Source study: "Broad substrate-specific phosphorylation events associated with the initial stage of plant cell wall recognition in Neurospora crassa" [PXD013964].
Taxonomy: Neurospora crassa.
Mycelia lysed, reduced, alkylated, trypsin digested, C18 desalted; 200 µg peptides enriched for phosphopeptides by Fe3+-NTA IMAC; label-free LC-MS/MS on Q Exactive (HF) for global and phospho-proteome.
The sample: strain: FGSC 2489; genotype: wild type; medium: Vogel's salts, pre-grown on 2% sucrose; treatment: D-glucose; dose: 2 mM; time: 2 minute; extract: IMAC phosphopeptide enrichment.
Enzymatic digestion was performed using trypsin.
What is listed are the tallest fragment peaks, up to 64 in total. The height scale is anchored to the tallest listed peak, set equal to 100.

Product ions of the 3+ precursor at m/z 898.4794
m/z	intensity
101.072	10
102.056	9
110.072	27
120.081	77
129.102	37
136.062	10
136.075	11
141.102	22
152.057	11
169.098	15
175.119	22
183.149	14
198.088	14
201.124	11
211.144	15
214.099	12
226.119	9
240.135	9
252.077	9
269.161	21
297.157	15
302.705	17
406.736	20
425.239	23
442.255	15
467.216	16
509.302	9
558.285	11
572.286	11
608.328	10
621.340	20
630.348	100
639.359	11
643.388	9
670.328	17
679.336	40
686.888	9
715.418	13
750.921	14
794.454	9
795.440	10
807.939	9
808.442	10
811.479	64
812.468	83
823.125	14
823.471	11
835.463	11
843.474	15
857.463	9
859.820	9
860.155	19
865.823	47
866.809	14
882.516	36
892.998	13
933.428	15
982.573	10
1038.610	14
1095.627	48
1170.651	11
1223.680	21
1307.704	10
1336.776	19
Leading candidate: ERRPS(ph)VGAPLVDIQGGVAPAGVSRPK - strong
Modifications: phosphorylation on S5
Monoisotopic mass: 2692.4174 Da
Precursor error: -0.4 ppm
Bond coverage: 10 of 25
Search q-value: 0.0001
Protein: Alpha-1,4 glucan phosphorylase (NCU07027, Q7S9A9)
Protein positions: 13-38
Stretches of unproven order: E1-R3, P4-A8, P9-L10, V11-D12, G16-V17, P19-A20, G21-K26
Peak identities: 101.072 Imm-Q, 102.056 a1, 129.102 y1-H2O, 141.102 int(AP-CO), 169.098 int(AP), 183.149 int(PL-CO), 211.144 int(PL), 226.119 int(GAP), 240.135 int(APA), 297.157 int(APAG), 425.239 int(PLVD), 442.255 b3, 467.216 b8 2+, 572.286 b10 2+, 608.328 b5-H3PO4, 630.348 b12-H3PO4 2+, 643.388 y6, 670.328 b12-H2O 2+, 679.336 b12 2+, 686.888 b13-H3PO4 2+, 750.921 b14-H3PO4 2+, 794.454 y8-NH3, 807.939 b16-H3PO4 2+, 808.442 b16-H3PO4 2+ iso1, 811.479 y8, 823.471 y17-H2O 2+, 835.463 b8-H3PO4, 857.463 b17-H3PO4 2+, 865.823 precursor-H3PO4 3+, 882.516 y9, 892.998 b18-H3PO4 2+, 933.428 b8, 1038.610 y11, 1095.627 y12, 1223.680 y13, 1336.776 y14